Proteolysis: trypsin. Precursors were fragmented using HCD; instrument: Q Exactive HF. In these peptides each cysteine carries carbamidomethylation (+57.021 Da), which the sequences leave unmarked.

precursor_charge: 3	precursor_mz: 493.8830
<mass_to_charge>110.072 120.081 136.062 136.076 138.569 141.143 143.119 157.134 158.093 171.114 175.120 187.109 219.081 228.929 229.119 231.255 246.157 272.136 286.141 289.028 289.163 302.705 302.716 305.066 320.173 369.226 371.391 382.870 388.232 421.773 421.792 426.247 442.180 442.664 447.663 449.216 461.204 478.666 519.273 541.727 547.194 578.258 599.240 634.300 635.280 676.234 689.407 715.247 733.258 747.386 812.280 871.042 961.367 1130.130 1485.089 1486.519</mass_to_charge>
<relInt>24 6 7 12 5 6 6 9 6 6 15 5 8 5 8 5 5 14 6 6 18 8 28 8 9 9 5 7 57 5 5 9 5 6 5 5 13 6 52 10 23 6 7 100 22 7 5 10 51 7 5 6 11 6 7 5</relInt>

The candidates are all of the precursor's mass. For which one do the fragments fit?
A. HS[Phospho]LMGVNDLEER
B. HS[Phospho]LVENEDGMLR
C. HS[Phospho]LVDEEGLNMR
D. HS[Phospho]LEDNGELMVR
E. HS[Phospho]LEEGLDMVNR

E - HS[Phospho]LEEGLDMVNR.

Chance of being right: 0.99
Interpreted peaks: 634.300 [y5] | 388.232 [y3] | 519.273 [y4] | 733.258 [b6] | 110.072 [Imm-H] | 547.194 [b4] | 635.280 [b6-H3PO4] | 289.163 [y2] | 175.120 [y1] | 272.136 [y2-NH3] | 961.367 [b8] | 715.247 [b6-H2O] | 320.173 [b3-H3PO4] | 229.119 [internal-LD] | 305.066 [b2] | 676.234 [b5] | 747.386 [y6] | 171.114 [internal-GL] | 158.093 [y1-NH3] | 578.258 [b5-H3PO4] | 286.141 [internal-GLD] | 143.119 [internal-GL-CO] | 449.216 [b4-H3PO4]